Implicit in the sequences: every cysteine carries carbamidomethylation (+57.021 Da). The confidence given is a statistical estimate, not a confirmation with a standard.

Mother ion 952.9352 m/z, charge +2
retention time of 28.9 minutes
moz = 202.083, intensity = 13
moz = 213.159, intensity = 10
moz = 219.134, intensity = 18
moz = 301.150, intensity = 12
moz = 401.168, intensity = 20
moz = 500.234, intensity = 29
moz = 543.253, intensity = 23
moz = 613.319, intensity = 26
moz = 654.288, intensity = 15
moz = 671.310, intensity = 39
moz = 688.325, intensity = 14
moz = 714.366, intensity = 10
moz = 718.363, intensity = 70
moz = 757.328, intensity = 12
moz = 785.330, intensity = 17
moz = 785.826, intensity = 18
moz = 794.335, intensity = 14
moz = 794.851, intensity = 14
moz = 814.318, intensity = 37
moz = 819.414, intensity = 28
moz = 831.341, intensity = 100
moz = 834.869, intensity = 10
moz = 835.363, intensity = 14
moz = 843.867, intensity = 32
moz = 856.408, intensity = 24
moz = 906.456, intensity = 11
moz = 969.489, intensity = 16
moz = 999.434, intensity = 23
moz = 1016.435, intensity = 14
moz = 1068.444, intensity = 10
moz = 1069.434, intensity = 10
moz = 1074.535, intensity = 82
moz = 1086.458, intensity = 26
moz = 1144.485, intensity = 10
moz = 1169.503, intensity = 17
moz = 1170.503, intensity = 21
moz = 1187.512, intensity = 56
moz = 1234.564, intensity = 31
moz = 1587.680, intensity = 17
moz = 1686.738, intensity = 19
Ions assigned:
219.134,y2 +IS
718.363,y7
819.414,y8 +T
1074.535,y11 +PAS
1234.564,y12 +C
202.083,b2 +SN
301.150,b3 +V
543.253,b5 +NQ
671.310,b6 +Q
831.341,b7 +C
999.434,b9 +PA
1086.458,b10 +S
1187.512,b11 +T
1587.680,b15
1686.738,b16 +V
654.288,b6-NH3
814.318,b7-NH3
1068.444,b10-H2O
1069.434,b10-NH3
1169.503,b11-H2O
213.159,internal-VI
401.168,internal-PSSE
500.234,internal-PSSEV
613.319,internal-PSSEVI
1170.503,b11-H2O M+1
Call: SNVNQQCPASTPSSEVIS
Confidence: near certain
Modified residues: only the fixed ones; Monoisotopic mass: 1903.8582 Da; Precursor mass error: -1.2 ppm; Explained intensity: 77%; Residues whose order the peaks leave open: S1-N2, N4-Q5, P8-A9, P12-E15, I17-S18

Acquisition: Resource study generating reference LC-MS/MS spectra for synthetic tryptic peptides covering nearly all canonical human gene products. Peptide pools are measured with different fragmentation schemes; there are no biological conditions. Experimental condition: run type: standard. MS/MS fragmentation: HCD. Sample: chemically synthesised peptides.